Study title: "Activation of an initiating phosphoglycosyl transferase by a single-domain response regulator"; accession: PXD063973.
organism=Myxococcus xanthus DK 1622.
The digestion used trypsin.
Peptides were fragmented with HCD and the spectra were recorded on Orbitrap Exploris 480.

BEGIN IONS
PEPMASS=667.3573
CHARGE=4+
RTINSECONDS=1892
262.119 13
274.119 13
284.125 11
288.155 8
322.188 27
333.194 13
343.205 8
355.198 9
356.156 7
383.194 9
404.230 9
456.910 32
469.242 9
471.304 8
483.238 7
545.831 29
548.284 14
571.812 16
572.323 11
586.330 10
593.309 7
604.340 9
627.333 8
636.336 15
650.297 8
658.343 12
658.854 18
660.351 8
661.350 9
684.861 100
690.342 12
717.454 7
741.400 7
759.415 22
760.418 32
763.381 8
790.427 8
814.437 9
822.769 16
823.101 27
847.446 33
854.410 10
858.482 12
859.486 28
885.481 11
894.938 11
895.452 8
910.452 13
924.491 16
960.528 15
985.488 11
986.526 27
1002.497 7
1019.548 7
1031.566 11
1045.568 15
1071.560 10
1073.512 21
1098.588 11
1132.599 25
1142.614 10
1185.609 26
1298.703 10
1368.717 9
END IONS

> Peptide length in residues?
25 residues in total.

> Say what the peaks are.
- 343.205: y3 +APR
- 471.304: y4 +K
- 586.330: y5 +D
- 814.437: y7 +EV
- 885.481: y8 +A
- 986.526: y9 +T
- 1142.614: y11 +GV
- 571.812: y11++
- 636.336: y12++ +E
- 1368.717: y13 +P
- 684.861: y13++
- 456.910: y13+++
- 741.400: y14++ +L
- 1019.548: y19++
- 822.769: y23+++
- 924.491: b9
- 1071.560: b10 +F
- 1185.609: b11 +N
- 593.309: b11++
- 1298.703: b12 +L
- 627.333: y12-H2O++
- 284.125: int PEG
- 383.194: int PEGV
- 823.101: y23+++ M+1

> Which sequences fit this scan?
SLGFSHPVVFNLPEGVTAEVDKAPR
Conf.: 99%

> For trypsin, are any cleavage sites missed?
1, namely after K22.

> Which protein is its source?
Large ribosomal subunit protein uL6 (rplF, Q1D760), residues 106 to 130.

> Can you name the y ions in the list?
y3, y4, y5, y7, y8, y9, y11, y12, y13, y14, y19 and y23.